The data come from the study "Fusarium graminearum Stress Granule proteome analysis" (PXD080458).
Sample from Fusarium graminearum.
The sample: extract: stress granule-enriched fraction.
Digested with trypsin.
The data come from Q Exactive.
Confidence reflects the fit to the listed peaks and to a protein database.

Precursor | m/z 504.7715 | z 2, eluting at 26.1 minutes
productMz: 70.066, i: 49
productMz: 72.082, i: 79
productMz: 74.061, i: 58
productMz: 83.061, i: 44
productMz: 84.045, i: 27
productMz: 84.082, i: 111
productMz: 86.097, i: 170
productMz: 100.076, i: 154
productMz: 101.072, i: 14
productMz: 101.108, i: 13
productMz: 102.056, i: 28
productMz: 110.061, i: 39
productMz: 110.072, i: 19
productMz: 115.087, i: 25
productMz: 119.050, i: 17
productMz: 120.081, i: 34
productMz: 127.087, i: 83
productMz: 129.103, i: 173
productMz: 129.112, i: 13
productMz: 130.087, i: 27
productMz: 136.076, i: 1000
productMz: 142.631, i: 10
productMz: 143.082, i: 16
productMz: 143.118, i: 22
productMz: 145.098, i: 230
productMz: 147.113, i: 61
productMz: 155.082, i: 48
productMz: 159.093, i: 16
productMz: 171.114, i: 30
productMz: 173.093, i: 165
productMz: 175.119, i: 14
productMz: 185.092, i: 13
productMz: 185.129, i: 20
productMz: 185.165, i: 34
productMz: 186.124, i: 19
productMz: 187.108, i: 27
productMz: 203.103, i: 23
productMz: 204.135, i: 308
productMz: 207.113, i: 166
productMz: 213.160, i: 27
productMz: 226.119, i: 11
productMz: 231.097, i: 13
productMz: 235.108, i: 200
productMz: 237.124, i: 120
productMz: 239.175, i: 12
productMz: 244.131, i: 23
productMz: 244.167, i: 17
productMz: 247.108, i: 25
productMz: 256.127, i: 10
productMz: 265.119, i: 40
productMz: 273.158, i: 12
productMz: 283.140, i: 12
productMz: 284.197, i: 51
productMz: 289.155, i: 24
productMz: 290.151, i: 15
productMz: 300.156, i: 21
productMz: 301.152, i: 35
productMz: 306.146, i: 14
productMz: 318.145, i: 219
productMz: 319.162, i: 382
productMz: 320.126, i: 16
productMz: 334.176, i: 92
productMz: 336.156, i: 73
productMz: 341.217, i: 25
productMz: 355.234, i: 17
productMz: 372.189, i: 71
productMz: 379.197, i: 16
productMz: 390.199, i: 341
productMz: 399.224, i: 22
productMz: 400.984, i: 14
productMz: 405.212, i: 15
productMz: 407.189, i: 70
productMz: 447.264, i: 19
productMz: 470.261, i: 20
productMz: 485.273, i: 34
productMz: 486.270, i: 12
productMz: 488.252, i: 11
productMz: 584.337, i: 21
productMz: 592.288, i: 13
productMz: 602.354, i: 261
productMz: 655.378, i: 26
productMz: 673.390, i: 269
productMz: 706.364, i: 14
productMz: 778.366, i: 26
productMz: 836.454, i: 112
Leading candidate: ATYAVIADGK, confident
Modifications: none; Mass error: -0.3 ppm; Explained intensity: 85%; Bonds covered: 7 of 9; Organism: Gibberella zeae; Residues whose order the peaks leave open: A1-T2, V5-I6
Explained peaks:
imm. V 72.082
imm. T 74.061
imm. K-17 84.082
imm. L/I 86.097
imm. K 101.108
y1-18 129.103
y1-17 130.087
imm. Y 136.076
AV-28 internal 143.118
a2 145.098
y1 147.113
b2-18 155.082
AV internal 171.114
b2 173.093
IA internal 185.129
VI-28 internal 185.165
y2-18 186.124
y2-17 187.108
y2 204.135
YA-28 internal 207.113
VI internal 213.160
YA internal 235.108
TY-28 internal 237.124
TY-18 internal 247.108
TY internal 265.119
AVI internal 284.197
IAD internal 300.156
y3-18 301.152
b3-18 318.145
y3 319.162
YAV internal 334.176
b3 336.156
AVIA internal 355.234
y4-18 372.189
a4 379.197
y4 390.199
VIAD internal 399.224
b4 407.189
YAVI internal 447.264
y5-18 485.273
b5-18 488.252
y6-18 584.337
y6 602.354
y7-18 655.378
y7 673.390
y8 836.454